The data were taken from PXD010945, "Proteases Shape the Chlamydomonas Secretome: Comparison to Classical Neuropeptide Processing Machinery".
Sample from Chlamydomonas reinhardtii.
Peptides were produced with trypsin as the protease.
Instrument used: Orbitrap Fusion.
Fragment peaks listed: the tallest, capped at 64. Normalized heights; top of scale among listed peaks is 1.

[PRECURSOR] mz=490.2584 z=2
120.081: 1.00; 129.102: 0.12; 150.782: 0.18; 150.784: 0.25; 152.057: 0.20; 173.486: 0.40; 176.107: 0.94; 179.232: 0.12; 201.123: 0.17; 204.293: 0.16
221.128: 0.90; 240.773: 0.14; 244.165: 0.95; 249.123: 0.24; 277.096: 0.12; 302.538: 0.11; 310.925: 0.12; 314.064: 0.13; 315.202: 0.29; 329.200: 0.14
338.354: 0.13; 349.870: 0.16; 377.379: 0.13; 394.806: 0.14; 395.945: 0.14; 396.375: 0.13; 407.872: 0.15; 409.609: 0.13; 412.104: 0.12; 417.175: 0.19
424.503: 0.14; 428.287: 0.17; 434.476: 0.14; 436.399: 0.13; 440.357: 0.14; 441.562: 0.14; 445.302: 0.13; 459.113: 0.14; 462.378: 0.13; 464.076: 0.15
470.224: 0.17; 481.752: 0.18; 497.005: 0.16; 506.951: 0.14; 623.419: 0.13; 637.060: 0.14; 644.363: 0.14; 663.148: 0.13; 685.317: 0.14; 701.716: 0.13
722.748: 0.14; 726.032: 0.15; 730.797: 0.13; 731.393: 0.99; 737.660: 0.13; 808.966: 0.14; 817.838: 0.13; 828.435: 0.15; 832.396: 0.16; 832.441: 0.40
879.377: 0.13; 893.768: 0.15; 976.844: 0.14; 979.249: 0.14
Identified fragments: imm. F (120.08), y(1)-18 (129.10), a(2) (221.13), y(2) (244.17), b(2) (249.12), y(3) (315.20), y(4) (428.29), y(6) (644.36), y(7) (731.39), y(8) (832.44)
ID: FTSTDLAPK
Conf.: near certain
Mods: none
Molecular formula: C44H70N10O15
Theoretical neutral mass: 978.5022 Da
Error: +0.0 ppm
Explained intensity: 37%
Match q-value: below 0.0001
Source protein: G-patch domain-containing protein (CHLRE_11g467591v5, A0A2K3D7E0)
Organism: Chlamydomonas reinhardtii
Observed mass: 978.502 Da